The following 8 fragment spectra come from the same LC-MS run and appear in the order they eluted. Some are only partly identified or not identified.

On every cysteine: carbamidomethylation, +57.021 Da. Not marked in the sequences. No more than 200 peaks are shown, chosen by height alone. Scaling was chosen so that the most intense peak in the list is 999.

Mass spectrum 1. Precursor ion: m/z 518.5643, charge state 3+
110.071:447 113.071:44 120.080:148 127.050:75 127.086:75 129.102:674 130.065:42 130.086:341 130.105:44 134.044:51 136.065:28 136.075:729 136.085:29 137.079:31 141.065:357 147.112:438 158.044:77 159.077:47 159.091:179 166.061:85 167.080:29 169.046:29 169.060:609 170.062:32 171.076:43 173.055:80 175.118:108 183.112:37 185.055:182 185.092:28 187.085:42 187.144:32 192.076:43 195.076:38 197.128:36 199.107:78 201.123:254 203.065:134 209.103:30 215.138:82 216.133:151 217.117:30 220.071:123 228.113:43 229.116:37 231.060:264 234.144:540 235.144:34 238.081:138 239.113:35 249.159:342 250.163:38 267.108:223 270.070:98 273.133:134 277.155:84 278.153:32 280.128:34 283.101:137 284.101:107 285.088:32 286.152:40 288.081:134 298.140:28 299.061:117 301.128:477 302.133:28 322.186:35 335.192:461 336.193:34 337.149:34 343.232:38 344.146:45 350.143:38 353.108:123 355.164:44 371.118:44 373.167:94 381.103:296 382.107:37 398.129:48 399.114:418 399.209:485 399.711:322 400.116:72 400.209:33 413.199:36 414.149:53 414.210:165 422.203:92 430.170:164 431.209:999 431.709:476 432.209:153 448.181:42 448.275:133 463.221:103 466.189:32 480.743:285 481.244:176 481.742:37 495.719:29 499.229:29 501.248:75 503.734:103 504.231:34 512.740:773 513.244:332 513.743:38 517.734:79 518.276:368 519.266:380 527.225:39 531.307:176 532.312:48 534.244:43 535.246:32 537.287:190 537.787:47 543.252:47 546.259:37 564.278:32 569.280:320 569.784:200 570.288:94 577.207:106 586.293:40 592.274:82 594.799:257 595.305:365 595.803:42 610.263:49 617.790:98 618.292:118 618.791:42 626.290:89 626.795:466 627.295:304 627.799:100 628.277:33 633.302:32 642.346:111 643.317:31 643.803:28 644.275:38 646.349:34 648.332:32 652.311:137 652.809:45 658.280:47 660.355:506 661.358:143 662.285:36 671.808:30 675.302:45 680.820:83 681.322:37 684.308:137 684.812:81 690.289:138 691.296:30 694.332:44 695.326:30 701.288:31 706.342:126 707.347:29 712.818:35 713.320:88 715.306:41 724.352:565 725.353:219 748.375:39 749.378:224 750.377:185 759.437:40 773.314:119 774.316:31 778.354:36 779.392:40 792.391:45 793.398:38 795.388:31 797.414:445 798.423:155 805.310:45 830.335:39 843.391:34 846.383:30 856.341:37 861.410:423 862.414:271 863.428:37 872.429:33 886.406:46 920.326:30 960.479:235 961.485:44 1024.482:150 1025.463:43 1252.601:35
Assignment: EGN[Deamidated]DLYHEM[Oxidation]ITSK (high, 98%)
Labelled peaks: 110.071 -> H immonium | 129.102 -> y1-H2O | 130.086 -> y1-NH3 | 130.105 -> y1-H2O M+1 | 136.075 -> Y immonium | 137.079 -> Y immonium M+1 | 147.112 -> y1 | 159.077 -> a2 | 169.060 -> b2-H2O | 170.062 -> b2-H2O M+1 | 173.055 -> internal-GN[Deamidated] | 187.144 -> internal-IT-CO | 197.128 -> internal-IT-H2O | 201.123 -> internal-DL-CO | 203.065 -> internal-N[Deamidated]D-CO | 215.138 -> internal-IT | 216.133 -> y2-H2O | 217.117 -> y2-NH3 | 229.116 -> internal-DL | 231.060 -> internal-N[Deamidated]D | 234.144 -> y2 | 239.113 -> internal-HE-CO | 249.159 -> internal-LY-CO | 250.163 -> internal-LY-CO M+1 | 267.108 -> internal-HE | 273.133 -> internal-YH-CO | 277.155 -> internal-LY | 288.081 -> internal-GN[Deamidated]D | 301.128 -> internal-YH | 302.133 -> internal-YH M+1 | 335.192 -> y3 | 336.193 -> y3 M+1 | 344.146 -> internal-N[Deamidated]DL | 399.114 -> b4-H2O | 399.209 -> y7-CH4SO²⁺ | 399.711 -> y7-CH4SO²⁺ M+1 | 400.116 -> b4-H2O M+1 | 400.209 -> y7-CH4SO²⁺ M+2 | 414.210 -> internal-LYH | 422.203 -> y7-H2O²⁺ | 430.170 -> internal-YHE | 431.209 -> y7²⁺ | 431.709 -> y7²⁺ M+1 | 432.209 -> y7²⁺ M+2 | 448.275 -> y4 | 480.743 -> y8-CH4SO²⁺ | 481.244 -> y8-CH4SO²⁺ M+1 | 481.742 -> y8-CH4SO²⁺ M+2 | 503.734 -> y8-H2O²⁺ | 504.231 -> y8-H2O²⁺ M+1 | 512.740 -> y8²⁺ | 513.244 -> y8²⁺ M+1 | 513.743 -> y8²⁺ M+2 | 527.225 -> internal-HEM[Oxidation]I | 537.287 -> y9-CH4SO²⁺ | 537.787 -> y9-CH4SO²⁺ M+1 | 543.252 -> internal-LYHE | 569.280 -> y9²⁺ | 569.784 -> y9²⁺ M+1 | 570.288 -> y9²⁺ M+2 | 577.207 -> internal-YHEM[Oxidation] | 594.799 -> y10-CH4SO²⁺ | 595.305 -> y5 | 617.790 -> y10-H2O²⁺ | 618.292 -> y10-H2O²⁺ M+1 | 618.791 -> y10-H2O²⁺ M+2 | 626.795 -> y10²⁺ | 627.295 -> y10²⁺ M+1 | 627.799 -> y10²⁺ M+2 | 652.311 -> y11-CH4SO²⁺ | 652.809 -> y11-CH4SO²⁺ M+1 | 660.355 -> y6-CH4SO | 661.358 -> y6-CH4SO M+1 | 675.302 -> y11-H2O²⁺ | 680.820 -> y12-CH4SO²⁺ | 681.322 -> y12-CH4SO²⁺ M+1 | 684.308 -> y11²⁺ | 684.812 -> y11²⁺ M+1 | 706.342 -> y6-H2O | 707.347 -> y6-H2O M+1 | 712.818 -> y12²⁺ | 724.352 -> y6 | 725.353 -> y6 M+1 | 797.414 -> y7-CH4SO | 798.423 -> y7-CH4SO M+1 | 830.335 -> b7 | 861.410 -> y7 | 862.414 -> y7 M+1 | 960.479 -> y8-CH4SO | 961.485 -> y8-CH4SO M+1 | 1024.482 -> y8

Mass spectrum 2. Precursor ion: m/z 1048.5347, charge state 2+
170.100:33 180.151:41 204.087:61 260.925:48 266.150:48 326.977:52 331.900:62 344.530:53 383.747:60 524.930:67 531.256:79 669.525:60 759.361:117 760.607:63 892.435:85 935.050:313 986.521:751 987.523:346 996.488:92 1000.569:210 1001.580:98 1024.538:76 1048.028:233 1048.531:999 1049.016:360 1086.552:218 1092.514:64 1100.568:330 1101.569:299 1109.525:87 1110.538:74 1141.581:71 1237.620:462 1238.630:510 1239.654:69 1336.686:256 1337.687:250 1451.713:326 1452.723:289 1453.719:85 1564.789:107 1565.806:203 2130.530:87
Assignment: TDKWIDVHNPATNEVVTR selected as M+1 (fairly high, 90%)
Labelled peaks: 531.256 -> b4 | 759.361 -> b6 | 986.521 -> y9 | 987.523 -> y9 M+1 | 1048.028 -> prec²⁺ | 1048.531 -> prec²⁺ M+1 | 1092.514 -> b9-NH3 | 1100.568 -> y10 | 1101.569 -> y10 M+1 | 1109.525 -> b9 | 1110.538 -> b9 M+1 | 1237.620 -> y11 | 1238.630 -> y11 M+1 | 1336.686 -> y12 | 1337.687 -> y12 M+1 | 1451.713 -> y13 | 1452.723 -> y13 M+1 | 1453.719 -> y13 M+2 | 1564.789 -> y14

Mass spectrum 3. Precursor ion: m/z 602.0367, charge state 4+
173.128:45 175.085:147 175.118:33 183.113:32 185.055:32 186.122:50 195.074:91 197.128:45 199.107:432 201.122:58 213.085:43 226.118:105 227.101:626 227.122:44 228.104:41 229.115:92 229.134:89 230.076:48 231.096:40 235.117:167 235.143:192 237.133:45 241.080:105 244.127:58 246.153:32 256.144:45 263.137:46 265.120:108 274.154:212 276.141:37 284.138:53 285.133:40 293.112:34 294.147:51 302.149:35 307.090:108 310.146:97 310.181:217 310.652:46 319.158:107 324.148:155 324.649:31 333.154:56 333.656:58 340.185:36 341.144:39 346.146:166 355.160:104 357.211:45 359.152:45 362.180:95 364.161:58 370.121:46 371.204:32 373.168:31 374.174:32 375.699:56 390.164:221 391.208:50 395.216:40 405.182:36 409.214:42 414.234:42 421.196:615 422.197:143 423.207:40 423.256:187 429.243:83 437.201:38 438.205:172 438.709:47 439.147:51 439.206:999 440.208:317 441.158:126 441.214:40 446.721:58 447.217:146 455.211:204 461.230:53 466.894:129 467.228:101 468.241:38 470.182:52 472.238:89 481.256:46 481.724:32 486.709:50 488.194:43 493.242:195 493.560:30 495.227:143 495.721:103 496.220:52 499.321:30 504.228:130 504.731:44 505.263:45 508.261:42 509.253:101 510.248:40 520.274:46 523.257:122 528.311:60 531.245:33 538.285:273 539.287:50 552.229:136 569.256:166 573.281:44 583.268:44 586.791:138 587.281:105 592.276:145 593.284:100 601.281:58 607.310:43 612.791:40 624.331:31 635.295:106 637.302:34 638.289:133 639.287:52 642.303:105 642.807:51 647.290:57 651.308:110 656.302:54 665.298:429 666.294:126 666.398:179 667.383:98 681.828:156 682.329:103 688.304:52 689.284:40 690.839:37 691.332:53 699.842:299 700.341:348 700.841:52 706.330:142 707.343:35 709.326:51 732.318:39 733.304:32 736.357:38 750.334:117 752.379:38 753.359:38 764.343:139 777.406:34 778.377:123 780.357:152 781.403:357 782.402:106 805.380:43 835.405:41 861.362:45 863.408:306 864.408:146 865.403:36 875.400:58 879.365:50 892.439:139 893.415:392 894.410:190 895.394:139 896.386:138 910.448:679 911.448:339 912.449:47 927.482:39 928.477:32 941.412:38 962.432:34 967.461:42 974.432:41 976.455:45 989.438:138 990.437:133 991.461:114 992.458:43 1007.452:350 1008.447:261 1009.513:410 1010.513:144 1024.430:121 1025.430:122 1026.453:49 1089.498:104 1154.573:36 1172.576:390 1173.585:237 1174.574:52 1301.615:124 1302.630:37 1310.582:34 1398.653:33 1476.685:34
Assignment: W[Oxidation]VHPEIDNPEYVEDKDLYK (medium, 65%) / WVH[Oxidation]PEIDNPEYVEDKDLYK (very low, 5%)
The fragments leave the site open.
Labelled peaks (first sequence): 175.085 -> a1 | 199.107 -> internal-PE-CO | 201.122 -> internal-ID-CO | 227.101 -> internal-PE | 228.104 -> internal-PE M+1 | 229.115 -> internal-ID | 230.076 -> internal-DN | 235.117 -> internal-HP | 235.143 -> internal-YV-CO | 237.133 -> internal-VH | 244.127 -> internal-DK | 263.137 -> internal-YV | 274.154 -> a2 | 284.138 -> b2-H2O | 293.112 -> internal-EY | 302.149 -> b2 | 324.148 -> b5-H2O²⁺ | 324.649 -> b5-H2O²⁺ M+1 | 333.154 -> b5²⁺ | 340.185 -> internal-PEI | 341.144 -> internal-NPE | 346.146 -> internal-HPE-H2O | 355.160 -> internal-EDK-H2O | 357.211 -> internal-KDL | 359.152 -> internal-DKD | 364.161 -> internal-HPE | 373.168 -> internal-EDK | 390.164 -> internal-PEY | 391.208 -> y6²⁺ | 421.196 -> b3-H2O | 422.197 -> b3-H2O M+1 | 423.256 -> y3 | 438.205 -> b7-H2O²⁺ | 438.709 -> b7-H2O²⁺ M+1 | 439.206 -> b3 | 440.208 -> internal-IDNP | 441.214 -> internal-IDNP M+1 | 446.721 -> y7-H2O²⁺ | 447.217 -> y7-NH3²⁺ | 455.211 -> internal-PEID | 466.894 -> y11³⁺ | 467.228 -> y11³⁺ M+1 | 472.238 -> internal-VEDK | 488.194 -> internal-EDKD | 495.227 -> b8-H2O²⁺ | 495.721 -> b8-NH3²⁺ | 496.220 -> b8-NH3²⁺ M+1 | 504.228 -> b8²⁺ | 504.731 -> b8²⁺ M+1 | 505.263 -> y8²⁺ | 520.274 -> y4-H2O | 538.285 -> y4 | 539.287 -> y4 M+1 | 569.256 -> internal-PEIDN | 586.791 -> y9²⁺ | 637.302 -> a5 | 642.303 -> y10-H2O²⁺ | 642.807 -> y10-H2O²⁺ M+1 | 647.290 -> b5-H2O | 651.308 -> y10²⁺ | 656.302 -> y16³⁺ | 665.298 -> b5 | 690.839 -> y11-H2O²⁺ | 691.332 -> y11-NH3²⁺ | 699.842 -> y11²⁺ | 700.341 -> y11²⁺ M+1 | 700.841 -> y11²⁺ M+2 | 733.304 -> internal-PEYVED | 778.377 -> b6 | 781.403 -> y6 | 782.402 -> y6 M+1 | 805.380 -> y13-H2O²⁺ | 861.362 -> b14-H2O²⁺ | 875.400 -> b7-H2O | 892.439 -> y7-H2O | 893.415 -> b7 | 894.410 -> b7 M+1 | 910.448 -> y7 | 911.448 -> y7 M+1 | 912.449 -> y7 M+2 | 989.438 -> b8-H2O | 990.437 -> b8-H2O M+1 | 1007.452 -> b8 | 1008.447 -> b8 M+1 | 1009.513 -> y8 | 1010.513 -> y8 M+1 | 1154.573 -> y9-H2O | 1172.576 -> y9 | 1173.585 -> y9 M+1 | 1301.615 -> y10 | 1302.630 -> y10 M+1 | 1398.653 -> y11

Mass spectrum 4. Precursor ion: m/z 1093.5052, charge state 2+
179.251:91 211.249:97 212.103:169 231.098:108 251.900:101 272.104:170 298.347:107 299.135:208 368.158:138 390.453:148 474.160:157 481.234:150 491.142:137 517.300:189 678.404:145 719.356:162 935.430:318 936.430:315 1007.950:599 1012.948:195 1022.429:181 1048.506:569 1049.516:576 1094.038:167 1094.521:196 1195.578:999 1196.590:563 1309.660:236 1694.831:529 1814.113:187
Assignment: MSASDPNSSIFLTDSDEQIK selected as M+1 (medium, 75%) / MSASDPN[Deamidated]SSIFLTDSDEQIK (very low, 15%)
The 1 Da shift has two readings: isotope or deamidation.
Labelled peaks (first sequence): 272.104 -> b3-H2O | 299.135 -> internal-PNS | 474.160 -> b5-H2O | 517.300 -> y4 | 719.356 -> y6 | 935.430 -> y8 | 936.430 -> y8 M+1 | 1048.506 -> y9 | 1049.516 -> y9 M+1 | 1195.578 -> y10 | 1196.590 -> y10 M+1

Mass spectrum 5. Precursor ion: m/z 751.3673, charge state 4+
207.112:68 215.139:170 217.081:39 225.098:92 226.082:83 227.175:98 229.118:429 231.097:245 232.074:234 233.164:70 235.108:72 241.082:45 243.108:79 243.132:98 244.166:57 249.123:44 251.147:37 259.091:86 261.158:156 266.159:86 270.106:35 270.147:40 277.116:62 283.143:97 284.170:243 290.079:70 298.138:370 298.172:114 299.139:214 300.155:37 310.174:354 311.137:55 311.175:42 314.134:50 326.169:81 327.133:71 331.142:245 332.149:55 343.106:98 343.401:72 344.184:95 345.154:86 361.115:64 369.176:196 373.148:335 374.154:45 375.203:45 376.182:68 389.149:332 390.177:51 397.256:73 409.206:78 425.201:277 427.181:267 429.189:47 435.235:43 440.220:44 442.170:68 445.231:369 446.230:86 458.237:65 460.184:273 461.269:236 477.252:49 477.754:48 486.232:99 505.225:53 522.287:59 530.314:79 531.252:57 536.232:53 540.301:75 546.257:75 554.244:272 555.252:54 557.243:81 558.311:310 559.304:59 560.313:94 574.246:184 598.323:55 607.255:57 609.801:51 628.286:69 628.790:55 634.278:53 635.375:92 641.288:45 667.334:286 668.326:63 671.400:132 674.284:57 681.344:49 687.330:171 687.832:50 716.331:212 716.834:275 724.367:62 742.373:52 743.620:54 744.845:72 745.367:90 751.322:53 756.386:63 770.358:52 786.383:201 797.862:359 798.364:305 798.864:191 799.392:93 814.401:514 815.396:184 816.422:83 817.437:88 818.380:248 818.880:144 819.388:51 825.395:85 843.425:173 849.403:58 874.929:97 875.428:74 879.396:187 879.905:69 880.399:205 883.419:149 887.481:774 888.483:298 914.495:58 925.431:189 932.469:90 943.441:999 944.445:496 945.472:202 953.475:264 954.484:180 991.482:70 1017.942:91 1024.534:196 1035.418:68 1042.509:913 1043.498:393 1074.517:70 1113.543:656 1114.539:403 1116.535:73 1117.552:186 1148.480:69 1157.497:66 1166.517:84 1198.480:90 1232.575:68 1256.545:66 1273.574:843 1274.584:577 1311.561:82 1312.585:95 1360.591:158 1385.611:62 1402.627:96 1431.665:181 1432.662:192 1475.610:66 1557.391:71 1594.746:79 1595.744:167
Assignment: ITTEILPAEEFYYAEDYHQQYLHK selected as M+1 (fairly high, 90%)
Labelled peaks: 215.139 -> b2 | 266.159 -> y2-H2O | 284.170 -> y2 | 298.172 -> b3-H2O | 397.256 -> y3 | 445.231 -> b4 | 446.230 -> b4 M+1 | 477.252 -> y7²⁺ | 477.754 -> y7²⁺ M+1 | 530.314 -> a5 | 540.301 -> b5-H2O | 558.311 -> b5 | 560.313 -> y4 | 671.400 -> b6 | 716.331 -> y11²⁺ | 716.834 -> y11²⁺ M+1 | 797.862 -> y12²⁺ | 798.364 -> y12²⁺ M+1 | 798.864 -> y12²⁺ M+2 | 799.392 -> y6-NH3 | 816.422 -> y6 | 879.396 -> y13²⁺ | 879.905 -> y13²⁺ M+1 | 953.475 -> y7 | 954.484 -> y7 M+1 | 1116.535 -> y8 | 1157.497 -> y18-NH3²⁺ | 1385.611 -> y22-NH3²⁺ | 1431.665 -> y11 | 1432.662 -> y11 M+1 | 1594.746 -> y12 | 1595.744 -> y12 M+1

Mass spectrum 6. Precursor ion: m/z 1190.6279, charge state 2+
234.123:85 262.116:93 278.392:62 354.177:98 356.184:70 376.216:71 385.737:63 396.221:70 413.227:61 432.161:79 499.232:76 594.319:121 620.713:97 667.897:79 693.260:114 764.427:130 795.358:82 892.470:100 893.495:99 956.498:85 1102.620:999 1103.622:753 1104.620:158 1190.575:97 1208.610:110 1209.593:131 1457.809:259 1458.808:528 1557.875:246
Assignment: NFYGGNGIVGAQVPLGAGIAFTQK selected as M+1 (fairly high, 85%)
Labelled peaks: 234.123 -> a2 | 262.116 -> b2 | 376.216 -> y3 | 396.221 -> internal-AQVP | 594.319 -> y5 | 693.260 -> b7-NH3 | 764.427 -> y7 | 892.470 -> y9 | 1102.620 -> y11 | 1103.622 -> y11 M+1 | 1104.620 -> y11 M+2 | 1457.809 -> y15 | 1458.808 -> y15 M+1

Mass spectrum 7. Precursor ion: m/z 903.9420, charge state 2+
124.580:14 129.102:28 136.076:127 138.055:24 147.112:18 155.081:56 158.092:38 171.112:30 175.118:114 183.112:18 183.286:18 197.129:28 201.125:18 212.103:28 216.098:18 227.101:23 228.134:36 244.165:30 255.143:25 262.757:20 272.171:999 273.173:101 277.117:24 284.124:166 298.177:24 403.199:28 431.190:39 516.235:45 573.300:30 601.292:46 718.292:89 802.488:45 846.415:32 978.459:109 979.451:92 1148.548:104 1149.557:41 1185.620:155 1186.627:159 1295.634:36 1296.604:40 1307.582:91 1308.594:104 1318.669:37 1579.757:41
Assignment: INPGEFGLFLSDEDPR selected as M+1 (high, 99%)
Labelled peaks: 155.081 -> internal-PG | 158.092 -> y1-NH3 | 171.112 -> internal-GL | 175.118 -> y1 | 183.112 -> internal-LS-H2O | 201.125 -> internal-LS | 212.103 -> internal-NP | 228.134 -> b2 | 255.143 -> y2-NH3 | 272.171 -> y2 | 273.173 -> y2 M+1 | 277.117 -> internal-EF | 284.124 -> internal-PGE | 431.190 -> internal-PGEF | 516.235 -> y4 | 718.292 -> y6 | 978.459 -> y8 | 1148.548 -> y10 | 1149.557 -> y10 M+1 | 1295.634 -> y11

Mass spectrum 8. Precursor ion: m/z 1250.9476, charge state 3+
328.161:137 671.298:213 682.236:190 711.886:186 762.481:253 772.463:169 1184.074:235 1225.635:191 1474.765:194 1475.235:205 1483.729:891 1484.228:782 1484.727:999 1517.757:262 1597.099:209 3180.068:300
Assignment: AAQGIDDIPFGITSNTDIFKEYEMESDGVALFKK selected as M+1 (low, 60%)
Labelled peaks: 328.161 -> b4 | 671.298 -> b7 | 762.481 -> y7 | 1475.235 -> y26-NH3²⁺ | 1483.729 -> y26²⁺ | 1484.228 -> y26²⁺ M+1 | 1484.727 -> y26²⁺ M+2

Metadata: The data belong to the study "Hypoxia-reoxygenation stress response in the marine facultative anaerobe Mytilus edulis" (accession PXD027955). Taxonomy: Mytilus edulis. Recorded for this sample: material: digestive gland mitochondria; extract: phosphoprotein enrichment; treatment: normoxic control. The digest was prepared with trypsin. These spectra were measured on Q Exactive.